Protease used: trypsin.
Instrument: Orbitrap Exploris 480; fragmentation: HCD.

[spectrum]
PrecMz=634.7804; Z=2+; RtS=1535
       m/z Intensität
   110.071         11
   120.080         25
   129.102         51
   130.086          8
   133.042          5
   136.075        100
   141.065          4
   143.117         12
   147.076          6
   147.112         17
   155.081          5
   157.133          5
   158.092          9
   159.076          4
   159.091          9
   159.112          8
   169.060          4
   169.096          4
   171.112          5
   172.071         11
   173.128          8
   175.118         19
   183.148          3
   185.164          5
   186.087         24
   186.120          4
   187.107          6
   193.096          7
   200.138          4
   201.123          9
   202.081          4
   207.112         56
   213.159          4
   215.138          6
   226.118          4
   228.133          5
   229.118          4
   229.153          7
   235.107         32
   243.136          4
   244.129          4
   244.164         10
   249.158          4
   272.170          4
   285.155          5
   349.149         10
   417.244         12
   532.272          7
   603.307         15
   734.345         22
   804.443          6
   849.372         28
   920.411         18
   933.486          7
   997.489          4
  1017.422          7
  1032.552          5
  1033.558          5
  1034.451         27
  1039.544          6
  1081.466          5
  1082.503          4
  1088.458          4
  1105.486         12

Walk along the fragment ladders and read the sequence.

Given a precursor m/z of 634.7804 and a charge of 2+, the neutral mass equals 1267.546 Da.

y ions: C-terminus first, starting mass water plus a proton (19.018):
y1 175.118: +156.100 = R
y3 417.244: +242.126 = tentatively E + L/I, or K + N, order unknown
y4 532.272: +115.028 = D
y5 603.307: +71.035 = A
y6 734.345: +131.038 = M
y7 849.372: +115.027 = D
y8 920.411: +71.039 = A
y9 1034.451: +114.040 = N
y10 1105.486: +71.035 = A
Subtracting the last y ion from MH+: 163.07 = Y

b-ion series, N-terminus onward, starting at 1.007 (a proton):
b2 235.107: +234.100 = tentatively A + Y, or F + S, or H + P, order unknown
b3 349.149: +114.042 = N

From these steps alone: YANADMAD[gap 242.126]R.

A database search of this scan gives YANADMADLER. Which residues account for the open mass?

Gap 242.126 -> LE (242.127)
Calculated mass 1267.550 Da; observed 1267.546 Da.

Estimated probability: 99%
Ion assignments:
y1 175.118
y3 417.244
y4 532.272
y5 603.307
y6 734.345
y7 849.372
y8 920.411
y9 1034.451
y10 1105.486
b2 235.107
b3 349.149
y1-17 158.092
y9-17 1017.422
y10-17 1088.458
a2 207.112
int AN 186.087
int DL-28 201.123
int DL 229.118
imm. Y 136.075